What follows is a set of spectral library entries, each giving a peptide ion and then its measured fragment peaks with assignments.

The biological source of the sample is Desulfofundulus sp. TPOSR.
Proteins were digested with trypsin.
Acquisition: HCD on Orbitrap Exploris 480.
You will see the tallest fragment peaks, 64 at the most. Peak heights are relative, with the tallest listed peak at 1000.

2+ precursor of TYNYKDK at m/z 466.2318
101.071:45
129.103:179 <y1-H2O>
130.087:42 <y1-NH3>
136.076:165 <imm(Y)>
147.113:59 <y1>
175.120:117
192.102:36
193.098:46
219.115:27
226.121:11
233.094:10
237.100:17
237.124:1000 <a2>
244.130:14 <y2-H2O>
250.120:64 <internal-YN-CO>
261.090:13
262.141:78 <y2>
265.119:117 <b2>
278.115:74 <internal-YN>
292.167:49 <internal-YK>
302.153:11
334.176:24 <y5^2>
366.216:18
372.223:31 <y3-H2O>
379.164:25 <b3>
389.184:23
390.236:114 <y3>
406.214:16
407.193:35 <y6-NH3^2>
415.707:108 <y6^2>
449.254:50
457.228:42 <precursor-H2O^2>
457.723:23
504.210:23
521.238:80 <internal-NYKD>
535.293:13 <y4-H2O>
539.249:14
553.299:172 <y4>
563.280:11
632.311:16
649.331:26 <y5-H2O>
650.318:131 <y5-NH3>
667.343:673 <y5>
678.315:17
684.305:16
785.356:17 <b6>
813.388:24 <y6-NH3>
830.408:141 <y6>
841.376:31
Confidence in the match: almost certain

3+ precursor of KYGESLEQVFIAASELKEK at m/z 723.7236
101.072:164 <imm(Q)>
102.055:123 <imm(E)>
110.072:146
120.081:801 <imm(F)>
129.103:501 <y1-H2O>
136.076:99 <imm(Y)>
171.150:105
172.072:102
175.120:66
199.145:94
214.156:76
217.137:194
229.095:89
233.166:122
270.182:73
271.104:93
316.128:95
404.254:98 <y3>
438.246:95 <y8^2>
468.230:164 <b8^2>
494.787:105 <y9^2>
503.766:74
517.338:132 <y4>
517.766:143 <b9^2>
518.259:75
565.819:77
566.318:209
568.329:77 <y10^2>
591.298:119 <b10^2>
646.385:76 <y5>
678.349:165 <b6>
684.360:86
692.371:100
729.384:107
733.412:316 <y6>
804.450:495 <y7>
807.388:231 <b7>
837.116:77
842.467:66
875.487:1000 <y8>
877.482:90
879.501:72
898.485:69
898.816:125
899.474:99
904.519:64
905.522:120
906.437:79
935.451:500 <b8>
937.447:75
988.573:462 <y9>
990.556:66
998.015:78
998.519:121
1017.505:72
1021.531:84
1034.522:605 <b9>
1055.067:76
1055.548:76
1130.625:174
1131.628:481
1135.642:378 <y10>
1181.590:369 <b10>
1234.719:69 <y11>
Confidence in the match: almost certain